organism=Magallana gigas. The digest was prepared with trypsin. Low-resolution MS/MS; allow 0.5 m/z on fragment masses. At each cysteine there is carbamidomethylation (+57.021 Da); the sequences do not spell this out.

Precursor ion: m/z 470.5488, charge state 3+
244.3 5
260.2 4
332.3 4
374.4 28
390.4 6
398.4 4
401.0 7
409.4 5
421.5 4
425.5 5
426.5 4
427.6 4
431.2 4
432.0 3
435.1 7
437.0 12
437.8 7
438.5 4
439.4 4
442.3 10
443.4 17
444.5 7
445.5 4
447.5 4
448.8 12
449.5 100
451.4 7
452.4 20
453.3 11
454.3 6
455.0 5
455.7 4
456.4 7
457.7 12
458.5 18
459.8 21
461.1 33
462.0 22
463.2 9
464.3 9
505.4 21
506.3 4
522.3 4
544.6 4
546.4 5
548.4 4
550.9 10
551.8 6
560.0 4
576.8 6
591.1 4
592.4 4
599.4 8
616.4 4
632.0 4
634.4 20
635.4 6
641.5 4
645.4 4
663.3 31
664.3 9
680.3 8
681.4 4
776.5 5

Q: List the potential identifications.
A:
- REDM[Oxidation]DLEDSRK	almost certain, 99%

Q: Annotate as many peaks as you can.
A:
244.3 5 n/a
260.2 4 n/a
332.3 4 n/a
374.4 28 y6++
390.4 6 y3
398.4 4 n/a
401.0 7 n/a
409.4 5 n/a
421.5 4 n/a
425.5 5 n/a
426.5 4 n/a
427.6 4 n/a
431.2 4 n/a
432.0 3 n/a
435.1 7 n/a
437.0 12 n/a
437.8 7 n/a
438.5 4 n/a
439.4 4 n/a
442.3 10 n/a
443.4 17 n/a
444.5 7 n/a
445.5 4 n/a
447.5 4 n/a
448.8 12 n/a
449.5 100 n/a
451.4 7 n/a
452.4 20 n/a
453.3 11 n/a
454.3 6 n/a
455.0 5 n/a
455.7 4 n/a
456.4 7 n/a
457.7 12 n/a
458.5 18 n/a
459.8 21 n/a
461.1 33 n/a
462.0 22 n/a
463.2 9 n/a
464.3 9 n/a
505.4 21 y4 or y8++
506.3 4 n/a
522.3 4 n/a
544.6 4 n/a
546.4 5 n/a
548.4 4 b4
550.9 10 n/a
551.8 6 n/a
560.0 4 n/a
576.8 6 n/a
591.1 4 n/a
592.4 4 n/a
599.4 8 n/a
616.4 4 n/a
632.0 4 n/a
634.4 20 y5
635.4 6 y5 M+1
641.5 4 n/a
645.4 4 n/a
663.3 31 b5
664.3 9 b5 M+1
680.3 8 n/a
681.4 4 n/a
776.5 5 b6

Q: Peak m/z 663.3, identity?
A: Identity of m/z 663.3: b5 - the first 5 residues (REDMD), charge 1+.